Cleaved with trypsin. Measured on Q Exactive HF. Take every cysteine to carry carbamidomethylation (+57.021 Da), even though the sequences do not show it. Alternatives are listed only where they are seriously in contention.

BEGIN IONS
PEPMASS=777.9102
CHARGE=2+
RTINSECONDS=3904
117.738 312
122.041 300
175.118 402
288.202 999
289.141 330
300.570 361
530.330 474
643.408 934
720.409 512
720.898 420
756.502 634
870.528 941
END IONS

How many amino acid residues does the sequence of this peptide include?
13 residues.

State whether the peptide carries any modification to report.
None to report.

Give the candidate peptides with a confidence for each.
DPNDDKNIILEIR (secure)

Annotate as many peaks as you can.
y2 = 288.202 | y7 = 870.528 | y5 = 643.408 | y6 = 756.502 | y12^2+ = 720.409 | y4 = 530.330 | y1 = 175.118

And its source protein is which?
Peptide chain release factor 1 (prfA, Q04KR4, Streptococcus pneumoniae), residues 106 to 118.

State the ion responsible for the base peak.
m/z 288.202 corresponds to y2, i.e. the last 2 residues (IR), charge 1+.

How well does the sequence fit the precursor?
The calculated m/z is 777.9097, so the error is +0.6 ppm.

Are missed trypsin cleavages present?
1, located after K6.